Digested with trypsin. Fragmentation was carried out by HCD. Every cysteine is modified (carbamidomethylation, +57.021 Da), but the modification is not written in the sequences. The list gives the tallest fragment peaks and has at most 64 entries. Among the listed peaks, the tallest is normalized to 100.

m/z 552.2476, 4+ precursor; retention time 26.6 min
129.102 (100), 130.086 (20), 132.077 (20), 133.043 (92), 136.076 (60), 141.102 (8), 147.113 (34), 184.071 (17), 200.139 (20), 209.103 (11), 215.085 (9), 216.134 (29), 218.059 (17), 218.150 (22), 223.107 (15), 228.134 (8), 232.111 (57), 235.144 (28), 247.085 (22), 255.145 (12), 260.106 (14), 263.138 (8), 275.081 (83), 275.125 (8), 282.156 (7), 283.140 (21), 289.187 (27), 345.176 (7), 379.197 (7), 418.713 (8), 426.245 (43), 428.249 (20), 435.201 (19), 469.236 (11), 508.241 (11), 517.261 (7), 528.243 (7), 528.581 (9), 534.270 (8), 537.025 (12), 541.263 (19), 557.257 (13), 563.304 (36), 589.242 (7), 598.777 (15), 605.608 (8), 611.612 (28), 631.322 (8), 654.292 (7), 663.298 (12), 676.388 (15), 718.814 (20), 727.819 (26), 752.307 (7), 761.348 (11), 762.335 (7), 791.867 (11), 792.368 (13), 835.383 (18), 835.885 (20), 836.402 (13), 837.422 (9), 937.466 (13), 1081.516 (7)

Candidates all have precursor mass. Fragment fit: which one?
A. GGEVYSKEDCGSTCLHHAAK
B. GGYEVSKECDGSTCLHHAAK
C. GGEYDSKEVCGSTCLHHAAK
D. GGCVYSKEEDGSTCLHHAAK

Choice D (GGCVYSKEEDGSTCLHHAAK). Matched b and y ions: 12 for A, 13 for B, 12 for C and 21 for D.

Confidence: 0.99
Fragment annotation:
| m/z | ion |
|---|---|
| 129.102 | y1-H2O |
| 133.043 | Imm-C(cam) |
| 275.081 | b3 |
| 136.076 | Imm-Y |
| 232.111 | internal CV-CO |
| 426.245 | y4 |
| 563.304 | y5 |
| 147.113 | y1 |
| 216.134 | internal SK |
| 611.612 | y16+++ |
| 235.144 | internal VY-CO |
| 289.187 | y3 |
| 727.819 | y13++ |
| 218.150 | y2 |
| 247.085 | a3 |
| 130.086 | y1-NH3 |
| 200.139 | y2-H2O |
| 835.885 | y15++ isotope |
| 718.814 | y13-H2O++ |
| 541.263 | y10++ |
| 835.383 | y15++ |
| 218.059 | internal GC |
| 676.388 | y6 |
| 598.777 | y11++ |
| 260.106 | internal CV |
| 557.257 | y15+++ |
| 937.466 | y8 |
| 792.368 | y14++ isotope |
| 663.298 | y12++ |
| 209.103 | internal HA |
| 469.236 | y8++ |
| 791.867 | y14++ |
| 508.241 | internal YSKE |
| 528.581 | y14+++ isotope |
| 275.125 | internal HH |
| 418.713 | y7++ |
| 263.138 | internal VY |
| 345.176 | internal SKE |
| 654.292 | y12-H2O++ |
| 379.197 | internal YSK |
| 282.156 | y5++ |
| 528.243 | y14+++ |
| 1081.516 | y10 |